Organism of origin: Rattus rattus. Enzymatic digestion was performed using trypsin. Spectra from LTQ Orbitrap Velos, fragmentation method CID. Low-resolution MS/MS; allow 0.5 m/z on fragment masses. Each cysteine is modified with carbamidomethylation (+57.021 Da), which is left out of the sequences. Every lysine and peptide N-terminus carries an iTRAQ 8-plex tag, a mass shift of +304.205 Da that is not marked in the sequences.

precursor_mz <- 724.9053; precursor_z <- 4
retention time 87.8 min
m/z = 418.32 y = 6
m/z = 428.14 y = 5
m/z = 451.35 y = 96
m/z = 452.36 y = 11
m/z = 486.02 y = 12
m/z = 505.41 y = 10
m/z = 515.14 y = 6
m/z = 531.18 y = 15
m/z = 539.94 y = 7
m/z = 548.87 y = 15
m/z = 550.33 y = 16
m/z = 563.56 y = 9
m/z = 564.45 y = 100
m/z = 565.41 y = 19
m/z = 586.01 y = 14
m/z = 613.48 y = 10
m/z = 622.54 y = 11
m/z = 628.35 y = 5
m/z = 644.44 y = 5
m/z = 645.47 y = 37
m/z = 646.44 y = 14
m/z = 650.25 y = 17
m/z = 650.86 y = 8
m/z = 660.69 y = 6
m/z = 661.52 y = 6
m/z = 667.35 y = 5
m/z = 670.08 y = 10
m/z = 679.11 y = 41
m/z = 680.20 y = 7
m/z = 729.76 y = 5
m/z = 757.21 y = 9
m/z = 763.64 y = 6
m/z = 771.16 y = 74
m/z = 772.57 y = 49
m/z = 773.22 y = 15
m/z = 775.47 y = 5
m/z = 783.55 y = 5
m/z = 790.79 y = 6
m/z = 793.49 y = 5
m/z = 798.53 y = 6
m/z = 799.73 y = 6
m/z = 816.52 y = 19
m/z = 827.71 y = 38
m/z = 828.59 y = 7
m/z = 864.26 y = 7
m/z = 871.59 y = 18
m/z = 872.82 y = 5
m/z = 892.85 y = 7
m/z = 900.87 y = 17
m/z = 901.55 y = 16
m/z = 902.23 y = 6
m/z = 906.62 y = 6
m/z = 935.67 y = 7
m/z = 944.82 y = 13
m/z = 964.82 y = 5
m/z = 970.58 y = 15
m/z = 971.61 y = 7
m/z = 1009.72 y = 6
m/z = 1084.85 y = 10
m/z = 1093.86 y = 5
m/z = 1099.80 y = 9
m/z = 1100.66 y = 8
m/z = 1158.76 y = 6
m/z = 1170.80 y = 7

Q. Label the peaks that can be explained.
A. b1 418.32 | y1 451.35 | y1 isotope 452.36 | b6^2 486.02 | y6^2 505.41 | y7^2 548.87 | b7^2 550.33 | y2 564.45 | y2 isotope 565.41 | b8^2 586.01 | y8^2 622.54 | b3 645.47 | b3 isotope 646.44 | y9^2 679.11 | b11^2 771.16 | y4 798.53 | y11^2 799.73 | b12^2 827.71 | b5 871.59 | b14^2 944.82 | b6 970.58 | b6 isotope 971.61 | y6 1009.72 | b17-H2O^2 1084.85 | b7 1099.80 | b8 1170.80

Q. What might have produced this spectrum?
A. LLNPEVEAEQILM(ox)SPNSFIK
Probability correct: 0.99

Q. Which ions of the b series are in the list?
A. b1, b3, b5, b6, b7, b8, b11, b12 and b14.